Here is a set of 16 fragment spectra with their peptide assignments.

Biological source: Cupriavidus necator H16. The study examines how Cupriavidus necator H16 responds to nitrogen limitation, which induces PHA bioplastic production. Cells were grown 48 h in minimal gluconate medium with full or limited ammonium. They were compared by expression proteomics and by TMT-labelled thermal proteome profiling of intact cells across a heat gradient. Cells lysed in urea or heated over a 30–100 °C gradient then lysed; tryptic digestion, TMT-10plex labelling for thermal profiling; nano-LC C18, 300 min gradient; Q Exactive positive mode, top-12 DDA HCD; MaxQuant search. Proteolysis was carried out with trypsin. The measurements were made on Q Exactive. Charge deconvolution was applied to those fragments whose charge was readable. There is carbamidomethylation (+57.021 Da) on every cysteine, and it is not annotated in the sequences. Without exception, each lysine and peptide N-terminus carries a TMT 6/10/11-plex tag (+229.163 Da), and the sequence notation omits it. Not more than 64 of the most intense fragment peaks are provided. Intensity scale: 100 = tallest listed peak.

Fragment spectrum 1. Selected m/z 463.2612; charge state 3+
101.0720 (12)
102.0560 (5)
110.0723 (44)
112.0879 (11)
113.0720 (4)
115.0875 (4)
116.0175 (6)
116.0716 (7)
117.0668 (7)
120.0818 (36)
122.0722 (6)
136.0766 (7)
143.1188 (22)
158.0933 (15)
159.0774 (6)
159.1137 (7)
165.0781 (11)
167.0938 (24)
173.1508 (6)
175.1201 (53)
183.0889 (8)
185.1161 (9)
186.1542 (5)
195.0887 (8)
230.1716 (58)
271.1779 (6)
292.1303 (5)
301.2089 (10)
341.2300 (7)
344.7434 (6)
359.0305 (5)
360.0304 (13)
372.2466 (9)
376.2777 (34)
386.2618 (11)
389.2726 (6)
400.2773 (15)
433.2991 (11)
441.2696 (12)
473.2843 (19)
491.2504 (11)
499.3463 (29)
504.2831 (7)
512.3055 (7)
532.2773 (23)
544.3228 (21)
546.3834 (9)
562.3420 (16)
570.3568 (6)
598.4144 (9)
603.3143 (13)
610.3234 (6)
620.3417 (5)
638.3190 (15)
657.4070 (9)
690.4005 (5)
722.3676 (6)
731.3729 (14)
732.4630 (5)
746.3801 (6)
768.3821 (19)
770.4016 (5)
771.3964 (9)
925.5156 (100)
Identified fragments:
175.1201 y1 +R
473.2843 y5
544.3228 y6 +A
657.4070 y7 +L
301.2089 b1 +A
372.2466 b2 +A
532.2773 b3 +C
603.3143 b4 +A
731.3729 b5 +Q
158.0933 y1-NH3
271.1779 y2-NH3
504.2831 a3
101.0720 imm(Q)
112.0879 imm(R-NH3)
230.1716 intact tag
Match: AACAQLAGAGIR - 99%
Modified residues: only the fixed ones

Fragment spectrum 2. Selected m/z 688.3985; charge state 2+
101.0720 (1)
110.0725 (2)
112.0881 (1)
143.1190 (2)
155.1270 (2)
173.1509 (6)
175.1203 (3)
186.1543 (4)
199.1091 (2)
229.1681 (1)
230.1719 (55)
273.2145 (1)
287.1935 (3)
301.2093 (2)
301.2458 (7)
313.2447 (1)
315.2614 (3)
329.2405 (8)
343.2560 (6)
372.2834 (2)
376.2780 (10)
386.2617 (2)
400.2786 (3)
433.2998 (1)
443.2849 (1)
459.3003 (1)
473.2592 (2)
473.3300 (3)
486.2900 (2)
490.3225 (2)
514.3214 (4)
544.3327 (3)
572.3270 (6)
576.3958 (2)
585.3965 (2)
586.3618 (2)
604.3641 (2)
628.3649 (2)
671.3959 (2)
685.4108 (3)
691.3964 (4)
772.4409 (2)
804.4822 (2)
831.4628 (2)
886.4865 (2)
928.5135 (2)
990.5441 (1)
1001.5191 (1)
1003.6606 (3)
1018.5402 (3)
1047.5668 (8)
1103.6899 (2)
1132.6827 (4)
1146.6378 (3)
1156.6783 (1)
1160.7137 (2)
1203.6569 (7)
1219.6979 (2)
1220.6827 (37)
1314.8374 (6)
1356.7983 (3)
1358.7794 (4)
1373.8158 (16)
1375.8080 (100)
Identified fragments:
376.2780 y1 +K
490.3225 y2 +N
604.3641 y3 +N
691.3964 y4 +S
804.4822 y5 +L
990.5441 y7 +GE
1047.5668 y8 +G
329.2405 b1 +V
386.2617 b2 +G
443.2849 b3 +G
572.3270 b4 +E
685.4108 b5 +L
772.4409 b6 +S
886.4865 b7 +N
301.2458 a1
544.3327 a4
1375.8080 precursor
230.1719 intact tag
Match: VGGELSNNK - 99%
Modified residues: only the fixed ones

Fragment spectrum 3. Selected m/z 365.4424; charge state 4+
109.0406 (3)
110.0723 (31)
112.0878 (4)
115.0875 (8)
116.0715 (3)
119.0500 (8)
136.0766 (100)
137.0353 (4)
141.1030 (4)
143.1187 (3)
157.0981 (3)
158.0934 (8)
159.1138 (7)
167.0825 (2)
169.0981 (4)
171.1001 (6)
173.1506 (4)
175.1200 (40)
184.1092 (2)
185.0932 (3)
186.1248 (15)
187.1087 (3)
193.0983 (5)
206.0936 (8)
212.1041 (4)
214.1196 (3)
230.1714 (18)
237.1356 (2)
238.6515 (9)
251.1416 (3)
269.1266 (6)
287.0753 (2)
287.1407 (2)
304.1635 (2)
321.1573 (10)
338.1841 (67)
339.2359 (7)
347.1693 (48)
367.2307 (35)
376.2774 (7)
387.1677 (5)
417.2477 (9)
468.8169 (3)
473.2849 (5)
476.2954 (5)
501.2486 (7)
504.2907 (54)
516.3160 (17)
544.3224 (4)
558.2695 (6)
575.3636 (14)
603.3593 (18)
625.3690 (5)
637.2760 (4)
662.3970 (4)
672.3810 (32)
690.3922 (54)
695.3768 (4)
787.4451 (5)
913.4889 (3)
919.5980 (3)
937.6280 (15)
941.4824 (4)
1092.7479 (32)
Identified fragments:
175.1200 y1 +R
338.1841 y2 +Y
501.2486 y3 +Y
558.2695 y4 +G
367.2307 b1 +H
504.2907 b2 +H
603.3593 b3 +V
690.3922 b4 +S
787.4451 b5 +P
158.0934 y1-NH3
321.1573 y2-NH3
672.3810 b4-H2O
941.4824 b7-NH3
339.2359 a1
476.2954 a2
575.3636 a3
662.3970 a4
157.0981 internal SP-CO
159.1138 internal VS-CO
167.0825 internal SP-H2O
169.0981 internal VS-H2O
184.1092 internal PN-CO
185.0932 internal SP
187.1087 internal VS
212.1041 internal PN
237.1356 internal HV
269.1266 internal PNG
110.0723 imm(H)
112.0878 imm(R-NH3)
136.0766 imm(Y)
230.1714 intact tag
Match: HHVSPNGYYR - 99%
Modified residues: only the fixed ones

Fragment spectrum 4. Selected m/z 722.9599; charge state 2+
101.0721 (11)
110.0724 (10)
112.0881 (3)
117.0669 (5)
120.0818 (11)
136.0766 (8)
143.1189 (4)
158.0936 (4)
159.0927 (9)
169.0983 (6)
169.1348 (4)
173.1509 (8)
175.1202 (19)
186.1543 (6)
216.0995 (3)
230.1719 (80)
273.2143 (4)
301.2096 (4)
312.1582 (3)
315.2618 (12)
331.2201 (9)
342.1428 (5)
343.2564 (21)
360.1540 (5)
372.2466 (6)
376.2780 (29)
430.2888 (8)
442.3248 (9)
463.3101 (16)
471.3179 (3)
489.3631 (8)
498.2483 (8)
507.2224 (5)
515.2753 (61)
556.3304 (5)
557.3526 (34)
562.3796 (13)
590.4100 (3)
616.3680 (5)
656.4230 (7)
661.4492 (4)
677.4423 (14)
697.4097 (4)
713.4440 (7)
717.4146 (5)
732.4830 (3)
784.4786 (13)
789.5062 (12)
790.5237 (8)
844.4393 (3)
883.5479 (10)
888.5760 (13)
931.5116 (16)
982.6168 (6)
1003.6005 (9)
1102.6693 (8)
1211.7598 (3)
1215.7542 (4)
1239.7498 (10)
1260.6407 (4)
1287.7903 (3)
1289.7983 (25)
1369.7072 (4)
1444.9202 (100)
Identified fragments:
376.2780 y1 +K
463.3101 y2 +S
562.3796 y3 +V
661.4492 y4 +V
732.4830 y5 +A
789.5062 y6 +G
888.5760 y7 +V
1003.6005 y8 +D
1102.6693 y9 +V
343.2564 b1 +L
442.3248 b2 +V
557.3526 b3 +D
656.4230 b4 +V
713.4440 b5 +G
784.4786 b6 +A
883.5479 b7 +V
982.6168 b8 +V
315.2618 a1
1444.9202 precursor
230.1719 intact tag
Match: LVDVGAVVSK - 99%
Modified residues: only the fixed ones

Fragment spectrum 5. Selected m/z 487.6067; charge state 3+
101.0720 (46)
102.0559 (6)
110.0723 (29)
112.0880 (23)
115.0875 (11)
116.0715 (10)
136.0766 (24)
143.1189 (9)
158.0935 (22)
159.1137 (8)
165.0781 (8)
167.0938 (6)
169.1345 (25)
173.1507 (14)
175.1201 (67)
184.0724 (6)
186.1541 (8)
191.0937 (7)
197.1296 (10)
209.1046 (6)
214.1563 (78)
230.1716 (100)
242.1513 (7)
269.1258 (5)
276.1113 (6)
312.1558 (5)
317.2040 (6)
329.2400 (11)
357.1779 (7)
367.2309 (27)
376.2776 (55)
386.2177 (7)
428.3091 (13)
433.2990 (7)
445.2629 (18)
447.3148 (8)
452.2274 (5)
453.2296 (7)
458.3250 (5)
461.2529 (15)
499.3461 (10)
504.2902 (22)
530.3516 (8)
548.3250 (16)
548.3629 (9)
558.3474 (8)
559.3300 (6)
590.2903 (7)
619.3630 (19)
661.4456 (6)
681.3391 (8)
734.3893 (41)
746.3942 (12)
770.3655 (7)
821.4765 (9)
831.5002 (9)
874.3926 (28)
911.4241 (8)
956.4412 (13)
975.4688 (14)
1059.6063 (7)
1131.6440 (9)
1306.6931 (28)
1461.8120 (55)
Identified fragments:
175.1201 y1 +R
461.2529 y4 +SAQ
590.2903 y5 +E
746.3942 y6 +R
329.2400 b1 +V
428.3091 b2 +V
499.3461 b3 +A
158.0935 y1-NH3
101.0720 imm(Q)
102.0559 imm(E)
112.0880 imm(R-NH3)
230.1716 intact tag
Match: VVATDRESAQR - 90%
Modified residues: only the fixed ones

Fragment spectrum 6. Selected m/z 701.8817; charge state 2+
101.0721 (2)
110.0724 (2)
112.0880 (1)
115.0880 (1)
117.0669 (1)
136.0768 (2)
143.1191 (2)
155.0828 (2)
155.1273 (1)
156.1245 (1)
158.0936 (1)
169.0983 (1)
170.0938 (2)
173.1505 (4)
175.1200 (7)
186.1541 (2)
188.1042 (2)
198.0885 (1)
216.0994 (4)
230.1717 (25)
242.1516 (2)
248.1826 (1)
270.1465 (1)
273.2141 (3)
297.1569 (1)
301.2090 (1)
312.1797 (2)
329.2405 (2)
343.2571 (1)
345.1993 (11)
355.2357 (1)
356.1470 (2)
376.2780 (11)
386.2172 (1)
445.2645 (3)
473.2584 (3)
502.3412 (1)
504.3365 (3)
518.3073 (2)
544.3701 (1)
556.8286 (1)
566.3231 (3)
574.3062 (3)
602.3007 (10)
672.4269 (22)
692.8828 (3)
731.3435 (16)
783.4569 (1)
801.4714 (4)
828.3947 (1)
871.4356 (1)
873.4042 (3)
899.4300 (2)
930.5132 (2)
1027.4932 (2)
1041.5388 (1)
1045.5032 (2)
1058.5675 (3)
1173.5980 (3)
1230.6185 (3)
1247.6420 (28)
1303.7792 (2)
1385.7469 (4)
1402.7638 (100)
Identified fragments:
376.2780 y1 +K
504.3365 y2 +Q
672.4269 y4 +PA
801.4714 y5 +E
930.5132 y6 +E
1058.5675 y7 +Q
345.1993 b1 +D
473.2584 b2 +Q
602.3007 b3 +E
731.3435 b4 +E
828.3947 b5 +P
899.4300 b6 +A
1027.4932 b7 +Q
783.4569 y5-H2O
1041.5388 y7-NH3
445.2645 a2
574.3062 a3
871.4356 a6
692.8828 precursor-H2O^2+
1402.7638 precursor
297.1569 internal PAQ
356.1470 internal EEP
101.0721 imm(Q)
230.1717 intact tag
Match: DQEEPAQK - 99%
Modified residues: only the fixed ones

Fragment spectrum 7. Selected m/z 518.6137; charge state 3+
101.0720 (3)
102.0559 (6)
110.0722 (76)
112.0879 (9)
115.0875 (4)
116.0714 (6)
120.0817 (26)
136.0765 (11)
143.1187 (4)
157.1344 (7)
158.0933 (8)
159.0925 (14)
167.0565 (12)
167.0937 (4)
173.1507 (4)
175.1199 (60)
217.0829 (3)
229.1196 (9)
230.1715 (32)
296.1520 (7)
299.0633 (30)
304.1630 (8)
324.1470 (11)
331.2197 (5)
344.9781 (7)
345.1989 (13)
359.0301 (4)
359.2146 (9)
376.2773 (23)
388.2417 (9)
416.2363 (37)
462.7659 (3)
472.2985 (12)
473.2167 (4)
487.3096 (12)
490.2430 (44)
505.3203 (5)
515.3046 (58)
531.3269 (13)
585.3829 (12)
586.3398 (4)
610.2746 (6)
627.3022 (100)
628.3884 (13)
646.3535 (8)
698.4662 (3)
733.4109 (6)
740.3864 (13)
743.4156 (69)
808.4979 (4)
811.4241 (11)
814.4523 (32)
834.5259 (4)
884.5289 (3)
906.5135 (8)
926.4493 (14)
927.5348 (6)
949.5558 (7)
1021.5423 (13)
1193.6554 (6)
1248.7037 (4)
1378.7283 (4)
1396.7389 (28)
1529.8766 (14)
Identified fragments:
175.1199 y1 +R
304.1630 y2 +E
490.2430 y3 +W
627.3022 y4 +H
740.3864 y5 +I
811.4241 y6 +A
926.4493 y7 +D
345.1989 b1 +D
416.2363 b2 +A
515.3046 b3 +V
628.3884 b4 +L
743.4156 b5 +D
814.4523 b6 +A
927.5348 b7 +I
158.0933 y1-NH3
473.2167 y3-NH3
610.2746 y4-NH3
388.2417 a2
487.3096 a3
229.1196 internal LD
296.1520 internal HW-CO
324.1470 internal HW
102.0559 imm(E)
110.0722 imm(H)
112.0879 imm(R-NH3)
159.0925 imm(W)
230.1715 intact tag
Match: DAVLDAIHWER - 99%
Modified residues: only the fixed ones

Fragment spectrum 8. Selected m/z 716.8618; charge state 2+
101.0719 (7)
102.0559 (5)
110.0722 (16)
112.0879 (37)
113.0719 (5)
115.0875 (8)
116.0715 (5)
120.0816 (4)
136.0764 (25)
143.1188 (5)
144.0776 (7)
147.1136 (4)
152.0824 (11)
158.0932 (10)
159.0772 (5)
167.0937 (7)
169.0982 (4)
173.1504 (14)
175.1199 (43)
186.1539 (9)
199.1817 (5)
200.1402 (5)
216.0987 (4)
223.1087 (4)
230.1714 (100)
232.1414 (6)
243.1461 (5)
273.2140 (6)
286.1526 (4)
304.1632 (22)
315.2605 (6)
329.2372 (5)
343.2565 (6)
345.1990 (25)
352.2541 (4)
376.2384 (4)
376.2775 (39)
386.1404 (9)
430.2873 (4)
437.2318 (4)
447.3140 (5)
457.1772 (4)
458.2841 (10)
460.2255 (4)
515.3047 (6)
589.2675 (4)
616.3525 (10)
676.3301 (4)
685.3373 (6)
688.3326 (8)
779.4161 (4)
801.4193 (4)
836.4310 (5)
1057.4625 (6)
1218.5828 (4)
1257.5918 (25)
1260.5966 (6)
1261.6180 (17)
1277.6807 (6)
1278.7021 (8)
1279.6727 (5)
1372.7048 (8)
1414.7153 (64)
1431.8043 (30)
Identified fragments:
175.1199 y1 +R
304.1632 y2 +E
345.1990 b1 +D
460.2255 b2 +D
589.2675 b3 +E
688.3326 b4 +V
801.4193 b5 +I
158.0932 y1-NH3
286.1526 y2-H2O
102.0559 imm(E)
112.0879 imm(R-NH3)
230.1714 intact tag
Match: DDEVIAAADER - 99%
Modified residues: only the fixed ones

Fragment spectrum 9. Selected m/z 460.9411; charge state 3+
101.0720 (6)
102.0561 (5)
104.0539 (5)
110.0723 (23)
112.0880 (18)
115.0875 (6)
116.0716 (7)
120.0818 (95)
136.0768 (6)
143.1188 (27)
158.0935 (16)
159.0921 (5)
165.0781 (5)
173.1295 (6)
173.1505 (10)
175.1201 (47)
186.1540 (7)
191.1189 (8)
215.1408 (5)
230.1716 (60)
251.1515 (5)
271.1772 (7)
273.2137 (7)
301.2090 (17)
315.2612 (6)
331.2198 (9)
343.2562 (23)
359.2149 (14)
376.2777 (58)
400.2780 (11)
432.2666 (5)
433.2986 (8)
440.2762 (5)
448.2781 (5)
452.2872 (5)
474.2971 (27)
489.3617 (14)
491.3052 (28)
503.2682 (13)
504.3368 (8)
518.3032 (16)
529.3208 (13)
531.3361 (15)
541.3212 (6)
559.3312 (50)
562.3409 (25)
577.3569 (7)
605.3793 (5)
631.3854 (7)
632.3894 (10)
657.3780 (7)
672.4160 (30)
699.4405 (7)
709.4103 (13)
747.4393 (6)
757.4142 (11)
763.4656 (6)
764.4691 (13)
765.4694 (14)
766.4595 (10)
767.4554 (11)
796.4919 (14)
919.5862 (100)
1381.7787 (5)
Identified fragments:
376.2777 y1 +K
491.3052 y2 +D
562.3409 y3 +A
709.4103 y4 +F
359.2149 b1 +E
559.3312 b3 +TV
672.4160 b4 +I
541.3212 b3-H2O
331.2198 a1
432.2666 a2
531.3361 a3
102.0561 imm(E)
120.0818 imm(F)
230.1716 intact tag
Match: ETVIFADK - 99%
Modified residues: only the fixed ones

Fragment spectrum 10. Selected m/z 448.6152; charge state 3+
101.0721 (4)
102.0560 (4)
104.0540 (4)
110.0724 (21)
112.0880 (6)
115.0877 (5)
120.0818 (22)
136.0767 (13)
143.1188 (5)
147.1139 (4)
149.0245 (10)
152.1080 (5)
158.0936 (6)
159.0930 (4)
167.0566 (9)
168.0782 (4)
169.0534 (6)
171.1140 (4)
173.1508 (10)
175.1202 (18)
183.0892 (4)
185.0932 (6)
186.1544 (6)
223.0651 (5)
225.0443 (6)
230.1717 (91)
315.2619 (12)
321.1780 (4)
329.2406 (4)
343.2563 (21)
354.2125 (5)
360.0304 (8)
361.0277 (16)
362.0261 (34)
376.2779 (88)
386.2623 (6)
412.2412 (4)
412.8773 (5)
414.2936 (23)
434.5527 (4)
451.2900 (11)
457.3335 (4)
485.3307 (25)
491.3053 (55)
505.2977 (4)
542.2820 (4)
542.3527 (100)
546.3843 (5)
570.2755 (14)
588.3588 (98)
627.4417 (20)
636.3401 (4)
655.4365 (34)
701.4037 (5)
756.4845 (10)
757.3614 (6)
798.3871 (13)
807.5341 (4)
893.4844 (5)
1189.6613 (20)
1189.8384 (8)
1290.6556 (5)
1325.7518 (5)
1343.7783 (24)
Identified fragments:
376.2779 y1 +K
491.3053 y2 +D
588.3588 y3 +P
343.2563 b1 +L
414.2936 b2 +A
485.3307 b3 +A
542.3527 b4 +G
655.4365 b5 +L
756.4845 b6 +T
315.2619 a1
457.3335 a3
627.4417 a5
143.1188 internal GL-CO
171.1140 internal GL
230.1717 intact tag
Match: LAAGLTPDK - 99%
Modified residues: only the fixed ones

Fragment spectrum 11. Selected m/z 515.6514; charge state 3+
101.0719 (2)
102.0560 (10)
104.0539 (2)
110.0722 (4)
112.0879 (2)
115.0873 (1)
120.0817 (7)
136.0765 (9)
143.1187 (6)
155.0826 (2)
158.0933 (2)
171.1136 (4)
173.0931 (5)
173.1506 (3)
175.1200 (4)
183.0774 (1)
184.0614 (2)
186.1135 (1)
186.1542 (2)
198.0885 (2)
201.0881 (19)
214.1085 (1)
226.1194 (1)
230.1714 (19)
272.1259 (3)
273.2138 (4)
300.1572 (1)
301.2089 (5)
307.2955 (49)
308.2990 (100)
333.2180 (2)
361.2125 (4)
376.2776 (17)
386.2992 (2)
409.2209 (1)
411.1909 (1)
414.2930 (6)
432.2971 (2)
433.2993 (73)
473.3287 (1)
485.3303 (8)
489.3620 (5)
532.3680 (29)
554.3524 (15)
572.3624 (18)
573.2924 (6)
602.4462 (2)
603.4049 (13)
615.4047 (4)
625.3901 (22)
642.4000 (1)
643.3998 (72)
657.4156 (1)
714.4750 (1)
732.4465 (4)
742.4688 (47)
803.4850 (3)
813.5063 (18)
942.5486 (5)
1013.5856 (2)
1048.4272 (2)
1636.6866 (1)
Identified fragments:
376.2776 y1 +K
433.2993 y2 +G
532.3680 y3 +V
603.4049 y4 +A
732.4465 y5 +E
803.4850 y6 +A
301.2089 b1 +A
414.2930 b2 +I
485.3303 b3 +A
572.3624 b4 +S
643.3998 b5 +A
742.4688 b6 +V
813.5063 b7 +A
942.5486 b8 +E
1013.5856 b9 +A
554.3524 b4-H2O
625.3901 b5-H2O
273.2138 a1
386.2992 a2
615.4047 a5
714.4750 a6
143.1187 internal AV-CO
171.1136 internal AV
173.0931 internal AE-CO
183.0774 internal AE-H2O
201.0881 internal AE
272.1259 internal AEA
300.1572 internal VAE
102.0560 imm(E)
230.1714 intact tag
Match: AIASAVAEAVGK - 99%
Modified residues: only the fixed ones

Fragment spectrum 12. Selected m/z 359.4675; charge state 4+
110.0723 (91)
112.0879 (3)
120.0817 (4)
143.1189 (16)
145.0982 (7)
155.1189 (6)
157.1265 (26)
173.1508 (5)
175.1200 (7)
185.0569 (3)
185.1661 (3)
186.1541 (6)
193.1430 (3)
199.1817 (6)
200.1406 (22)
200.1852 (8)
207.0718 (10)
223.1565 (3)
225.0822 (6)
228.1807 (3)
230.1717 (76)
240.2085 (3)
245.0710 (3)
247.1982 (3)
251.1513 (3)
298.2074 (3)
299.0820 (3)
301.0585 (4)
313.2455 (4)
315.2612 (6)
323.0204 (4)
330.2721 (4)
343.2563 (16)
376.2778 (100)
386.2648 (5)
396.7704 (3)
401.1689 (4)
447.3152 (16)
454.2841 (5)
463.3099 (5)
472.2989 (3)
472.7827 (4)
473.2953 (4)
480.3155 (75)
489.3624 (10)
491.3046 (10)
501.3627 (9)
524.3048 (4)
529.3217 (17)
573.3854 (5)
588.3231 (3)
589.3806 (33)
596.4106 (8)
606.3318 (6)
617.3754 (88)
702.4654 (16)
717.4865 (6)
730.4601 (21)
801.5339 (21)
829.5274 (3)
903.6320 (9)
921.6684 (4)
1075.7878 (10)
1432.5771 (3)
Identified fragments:
376.2778 y1 +K
491.3046 y2 +D
606.3318 y3 +D
343.2563 b1 +L
480.3155 b2 +H
617.3754 b3 +H
730.4601 b4 +L
829.5274 b5 +V
472.7827 b6^2+ +D
473.2953 y2-H2O
588.3231 y3-H2O
315.2612 a1
589.3806 a3
702.4654 a4
801.5339 a5
223.1565 internal HL-CO
251.1513 internal HL
110.0723 imm(H)
230.1717 intact tag
Match: LHHLVDDK - 99%
Modified residues: only the fixed ones

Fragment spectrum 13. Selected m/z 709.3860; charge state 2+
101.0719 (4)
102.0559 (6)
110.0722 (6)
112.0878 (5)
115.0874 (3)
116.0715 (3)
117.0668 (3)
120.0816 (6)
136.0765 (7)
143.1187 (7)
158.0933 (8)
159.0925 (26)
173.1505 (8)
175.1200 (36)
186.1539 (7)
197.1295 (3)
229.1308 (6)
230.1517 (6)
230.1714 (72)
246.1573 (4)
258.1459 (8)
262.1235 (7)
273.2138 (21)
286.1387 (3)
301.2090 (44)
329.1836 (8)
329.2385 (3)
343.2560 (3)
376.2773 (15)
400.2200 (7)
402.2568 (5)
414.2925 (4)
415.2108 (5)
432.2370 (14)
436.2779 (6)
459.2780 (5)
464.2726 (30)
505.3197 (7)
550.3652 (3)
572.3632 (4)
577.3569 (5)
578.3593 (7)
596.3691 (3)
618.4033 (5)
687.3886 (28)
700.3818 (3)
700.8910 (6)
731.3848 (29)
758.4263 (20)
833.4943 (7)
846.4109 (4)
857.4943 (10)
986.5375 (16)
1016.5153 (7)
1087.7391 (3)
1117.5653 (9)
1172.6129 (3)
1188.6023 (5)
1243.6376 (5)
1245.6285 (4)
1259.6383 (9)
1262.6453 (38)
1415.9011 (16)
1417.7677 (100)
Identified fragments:
175.1200 y1 +R
246.1573 y2 +A
432.2370 y3 +W
731.3848 y6 +AVE
846.4109 y7 +D
1016.5153 y9 +GL
1117.5653 y10 +T
301.2090 b1 +A
402.2568 b2 +T
459.2780 b3 +G
572.3632 b4 +L
687.3886 b5 +D
758.4263 b6 +A
857.4943 b7 +V
986.5375 b8 +E
1172.6129 b9 +W
158.0933 y1-NH3
229.1308 y2-NH3
415.2108 y3-NH3
273.2138 a1
700.3818 precursor-H2O^2+
1417.7677 precursor
286.1387 internal GLD
102.0559 imm(E)
112.0878 imm(R-NH3)
159.0925 imm(W)
230.1714 intact tag
Match: ATGLDAVEWAR - 99%
Modified residues: only the fixed ones

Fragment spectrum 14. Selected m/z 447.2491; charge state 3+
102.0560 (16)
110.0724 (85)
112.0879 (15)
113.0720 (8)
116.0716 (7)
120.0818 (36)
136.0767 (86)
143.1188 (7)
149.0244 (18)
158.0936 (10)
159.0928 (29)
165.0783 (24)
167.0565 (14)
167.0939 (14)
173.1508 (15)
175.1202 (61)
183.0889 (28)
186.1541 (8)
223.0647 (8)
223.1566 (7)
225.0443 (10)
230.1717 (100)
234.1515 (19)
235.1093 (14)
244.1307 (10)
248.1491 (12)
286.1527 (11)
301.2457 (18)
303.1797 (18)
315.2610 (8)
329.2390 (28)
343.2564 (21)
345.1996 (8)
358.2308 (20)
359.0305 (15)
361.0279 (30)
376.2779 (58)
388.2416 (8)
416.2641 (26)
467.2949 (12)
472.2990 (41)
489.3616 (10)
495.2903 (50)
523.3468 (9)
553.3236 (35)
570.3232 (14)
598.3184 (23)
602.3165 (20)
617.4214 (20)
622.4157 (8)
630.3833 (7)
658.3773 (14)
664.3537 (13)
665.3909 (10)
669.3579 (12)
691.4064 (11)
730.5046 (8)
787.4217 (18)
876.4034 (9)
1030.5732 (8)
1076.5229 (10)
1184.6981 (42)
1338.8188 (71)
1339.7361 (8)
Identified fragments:
175.1202 y1 +R
303.1797 y2 +Q
416.2641 y3 +I
553.3236 y4 +H
343.2564 b1 +L
472.2990 b2 +E
658.3773 b3 +W
787.4217 b4 +E
158.0936 y1-NH3
286.1527 y2-NH3
664.3537 y5-H2O
315.2610 a1
630.3833 a3
1339.7361 precursor
102.0560 imm(E)
110.0724 imm(H)
112.0879 imm(R-NH3)
159.0928 imm(W)
230.1717 intact tag
Match: LEWEHIQR - 99%
Modified residues: only the fixed ones

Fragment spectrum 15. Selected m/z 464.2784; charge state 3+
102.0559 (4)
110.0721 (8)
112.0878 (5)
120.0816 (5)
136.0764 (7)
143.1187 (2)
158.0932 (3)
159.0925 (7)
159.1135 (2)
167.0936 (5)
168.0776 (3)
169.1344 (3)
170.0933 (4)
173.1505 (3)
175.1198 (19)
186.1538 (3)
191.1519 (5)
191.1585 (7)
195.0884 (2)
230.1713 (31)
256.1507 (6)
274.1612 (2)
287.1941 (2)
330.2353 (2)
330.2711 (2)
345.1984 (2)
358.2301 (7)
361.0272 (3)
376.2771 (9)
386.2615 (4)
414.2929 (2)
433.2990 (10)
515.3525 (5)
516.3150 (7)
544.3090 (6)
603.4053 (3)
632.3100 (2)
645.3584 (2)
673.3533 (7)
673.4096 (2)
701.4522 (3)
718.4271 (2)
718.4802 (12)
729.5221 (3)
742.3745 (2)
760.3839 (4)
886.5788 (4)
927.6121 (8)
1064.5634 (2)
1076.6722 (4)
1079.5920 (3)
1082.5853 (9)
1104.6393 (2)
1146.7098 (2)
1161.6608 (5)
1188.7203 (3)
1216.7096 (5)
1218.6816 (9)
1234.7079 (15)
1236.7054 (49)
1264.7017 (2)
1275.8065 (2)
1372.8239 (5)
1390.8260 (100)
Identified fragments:
175.1198 y1 +R
718.4802 y4 +SVK
1104.6393 y7 +AWE
287.1941 b1 +G
358.2301 b2 +A
544.3090 b3 +W
673.3533 b4 +E
760.3839 b5 +S
1216.7096 b7 +VK
158.0932 y1-NH3
515.3525 y2-NH3
701.4522 y4-NH3
742.3745 b5-H2O
330.2353 a2
516.3150 a3
645.3584 a4
1188.7203 a7
1390.8260 precursor
102.0559 imm(E)
112.0878 imm(R-NH3)
159.0925 imm(W)
230.1713 intact tag
Match: GAWESVKR - 99%
Modified residues: only the fixed ones

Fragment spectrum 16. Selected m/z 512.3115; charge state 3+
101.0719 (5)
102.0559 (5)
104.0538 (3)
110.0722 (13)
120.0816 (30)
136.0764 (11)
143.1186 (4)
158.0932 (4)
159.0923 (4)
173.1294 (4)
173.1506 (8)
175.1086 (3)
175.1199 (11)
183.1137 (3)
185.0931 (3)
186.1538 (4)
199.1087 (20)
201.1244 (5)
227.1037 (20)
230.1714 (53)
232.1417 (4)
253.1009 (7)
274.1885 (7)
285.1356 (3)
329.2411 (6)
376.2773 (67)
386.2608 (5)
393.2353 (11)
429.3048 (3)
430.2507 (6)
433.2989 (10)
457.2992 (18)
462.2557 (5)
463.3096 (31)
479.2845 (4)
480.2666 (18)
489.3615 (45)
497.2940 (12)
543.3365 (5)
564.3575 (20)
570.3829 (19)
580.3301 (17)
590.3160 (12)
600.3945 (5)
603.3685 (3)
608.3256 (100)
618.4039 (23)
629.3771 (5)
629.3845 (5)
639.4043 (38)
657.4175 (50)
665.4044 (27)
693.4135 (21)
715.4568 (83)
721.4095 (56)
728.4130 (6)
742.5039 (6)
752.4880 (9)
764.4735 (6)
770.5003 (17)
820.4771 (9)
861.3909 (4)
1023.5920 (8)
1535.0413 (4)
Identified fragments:
376.2773 y1 +K
489.3615 y2 +I
618.4039 y3 +E
715.4568 y4 +P
393.2353 b1 +Y
480.2666 b2 +S
608.3256 b3 +Q
721.4095 b4 +L
820.4771 b5 +V
600.3945 y3-H2O
462.2557 b2-H2O
590.3160 b3-H2O
580.3301 a3
693.4135 a4
199.1087 internal PE-CO
227.1037 internal PE
101.0719 imm(Q)
102.0559 imm(E)
136.0764 imm(Y)
230.1714 intact tag
Match: YSQLVPEIK - 99%
Modified residues: only the fixed ones